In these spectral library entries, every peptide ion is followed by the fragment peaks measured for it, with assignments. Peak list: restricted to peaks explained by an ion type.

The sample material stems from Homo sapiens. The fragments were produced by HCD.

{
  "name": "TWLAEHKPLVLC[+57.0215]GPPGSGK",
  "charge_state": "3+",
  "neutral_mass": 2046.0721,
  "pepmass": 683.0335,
  "mz_array": [187.1075, 260.1390, 266.1600, 288.1340, 424.7242, 445.2404, 466.2417, 542.2939, 579.3286, 599.3146, 759.3439, 823.9374, 824.4370, 872.4272, 880.4781, 971.5015, 1181.6332],
  "intensity_array": [43, 100, 20, 94, 14, 16, 18, 36, 24, 46, 40, 16, 27, 30, 41, 13, 71],
  "assignment": ["y2-NH3", "a2", "int(HK)", "b2", "b7-H2O++", "y5", "int(AEHK)", "y6", "b10-H2O++", "y7", "y8", "y16++", "y16++ isotope", "y9", "y17++", "y10", "y12"]
}
Match probability: 99%